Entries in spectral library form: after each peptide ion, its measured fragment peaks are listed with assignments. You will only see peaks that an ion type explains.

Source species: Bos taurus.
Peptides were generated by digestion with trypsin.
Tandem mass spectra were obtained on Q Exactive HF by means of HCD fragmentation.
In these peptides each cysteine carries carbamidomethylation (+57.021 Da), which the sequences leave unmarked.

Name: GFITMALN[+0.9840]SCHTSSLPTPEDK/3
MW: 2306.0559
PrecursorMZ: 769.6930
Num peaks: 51
147.113 123 y1
171.113 37 int. PT-CO
175.090 29 int. MA-CO
177.102 774 a2
187.144 122 int. IT-CO
197.129 83 int. IT-H2O
199.108 61 int. PT
203.085 52 int. MA
205.098 690 b2
215.139 254 int. IT
227.104 63 int. PE
233.096 125 int. TM
262.140 313 y2
304.130 157 int. TMA
318.182 261 b3
342.130 154 int. PED
362.208 31 int. FIT
391.181 53 y3
401.219 220 b4-H2O
417.214 51 int. ITMA
419.229 222 b4
425.202 37 int. PTPE
470.227 93 y4-H2O
488.236 999 y4
532.257 93 b5-H2O
540.229 69 int. PTPED
550.269 29 b5
589.285 89 y5
603.297 76 b6-H2O
621.306 58 b6
668.325 127 y6-H2O
686.336 728 y6
729.831 80 y13 2+
778.341 38 y14-H2O 2+
787.348 103 y14 2+
799.422 106 y7
834.874 34 y15-H2O 2+
843.887 132 y15 2+
879.408 279 y16 2+
886.451 89 y8
936.421 37 y17-NH3 2+
944.929 231 y17 2+
973.484 145 y9
986.443 46 y18-H2O 2+
995.452 328 y18 2+
1051.987 50 y19 2+
1072.460 51 b20-NH3 2+
1074.535 165 y10
1211.590 111 y11
1458.645 55 y13
1573.684 61 y14
Posterior probability: 99%

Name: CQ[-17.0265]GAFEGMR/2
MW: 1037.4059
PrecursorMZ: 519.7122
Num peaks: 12
175.119 346 y1
244.075 82 a2
254.061 59 b2-H2O
272.070 227 b2
312.063 72 b3-NH3
329.091 999 b3
363.180 523 y3
372.134 86 a4
400.128 222 b4
492.225 364 y4
639.292 496 y5
767.351 236 y7
Posterior probability: 90%